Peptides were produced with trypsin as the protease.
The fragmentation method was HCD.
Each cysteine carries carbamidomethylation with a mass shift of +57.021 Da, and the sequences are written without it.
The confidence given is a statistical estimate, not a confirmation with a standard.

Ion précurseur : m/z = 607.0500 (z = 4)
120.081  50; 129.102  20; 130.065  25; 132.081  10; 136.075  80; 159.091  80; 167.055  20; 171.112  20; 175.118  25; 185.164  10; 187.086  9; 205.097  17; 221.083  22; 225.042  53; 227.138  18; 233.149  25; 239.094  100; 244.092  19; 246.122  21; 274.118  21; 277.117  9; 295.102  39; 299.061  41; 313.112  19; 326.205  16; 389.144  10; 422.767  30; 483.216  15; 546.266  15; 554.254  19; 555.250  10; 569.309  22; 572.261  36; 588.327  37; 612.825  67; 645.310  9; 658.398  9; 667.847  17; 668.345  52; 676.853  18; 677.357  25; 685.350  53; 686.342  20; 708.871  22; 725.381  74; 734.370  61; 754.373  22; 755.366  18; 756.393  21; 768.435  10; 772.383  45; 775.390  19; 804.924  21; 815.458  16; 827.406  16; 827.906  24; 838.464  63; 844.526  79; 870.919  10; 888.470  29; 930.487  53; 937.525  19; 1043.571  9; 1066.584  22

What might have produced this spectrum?
1. KENAEISWDQSAEVLHNWIR, probability 99%

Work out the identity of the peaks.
{"Imm-W": 159.091, "y5": 725.381, "y10++": 612.825, "y6": 838.464, "y12++": 734.370, "b6": 685.350, "y11-NH3++": 668.345, "b7": 772.383, "y4": 588.327, "b5": 572.261, "y1": 175.118, "y11++ isotope": 677.357, "y13++ isotope": 827.906, "y8": 1066.584, "y9++": 569.309, "b7-H2O": 754.373, "int(SW)": 274.118, "int(SW-CO)": 246.122, "y7": 937.525, "int(EN)": 244.092, "b5-H2O": 554.254, "y11++": 676.853, "b7-NH3": 755.366, "y11-H2O++": 667.847, "y13++": 827.406, "int(SWD)": 389.144, "y14++": 870.919}

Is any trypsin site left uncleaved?
Missed cleavage count: 1; located after K1.